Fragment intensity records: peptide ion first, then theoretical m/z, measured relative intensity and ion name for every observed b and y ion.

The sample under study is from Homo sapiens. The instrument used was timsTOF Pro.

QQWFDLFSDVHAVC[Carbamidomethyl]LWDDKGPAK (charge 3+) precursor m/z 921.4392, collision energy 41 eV
315.203 100 (y3)
372.224 48 (y4)
443.204 40 (b3)
500.319 47 (y5)
595.287 72 (y10^2)
680.340 44 (y12^2)
730.373 52 (y7)
748.869 59 (y13^2)
818.383 99 (b6)
899.433 59 (y16^2)
916.452 57 (y8)
972.967 61 (y17^2)
1029.509 73 (y18^2)
1087.023 90 (y19^2)
1160.557 41 (y20^2)
1189.567 41 (y10)
1253.597 60 (y21^2)
1308.602 51 (b22^2)

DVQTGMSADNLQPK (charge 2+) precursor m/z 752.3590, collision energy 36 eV
343.161 100 (b3)
632.271 21 (b6)
714.378 32 (y6)
790.340 69 (b8)
872.447 61 (y8)
1003.488 41 (y9)
1060.509 62 (y10)
1161.557 31 (y11)

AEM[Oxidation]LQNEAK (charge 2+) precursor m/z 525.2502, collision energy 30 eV
347.193 64 (y3)
348.122 100 (b3)
461.235 91 (y4)
589.294 48 (y5)
702.378 45 (y6)
703.308 55 (b6)
849.413 60 (y7)

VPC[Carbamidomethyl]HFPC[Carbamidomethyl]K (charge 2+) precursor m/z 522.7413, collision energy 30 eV
307.143 65 (y2)
357.159 41 (b3)
404.196 73 (y3)
494.218 21 (b4)
551.265 75 (y4)
641.286 23 (b5)
688.324 100 (y5)
848.354 54 (y6)
898.370 19 (b7)
945.407 64 (y7)

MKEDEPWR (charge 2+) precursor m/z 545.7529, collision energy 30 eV
260.143 37 (b2)
361.198 26 (y2)
389.185 20 (b3)
458.251 27 (y3)
504.212 32 (b4)
587.294 66 (y4)
633.255 20 (b5)
702.321 32 (y5)
730.308 26 (b6)
831.363 100 (y6)
959.458 25 (y7)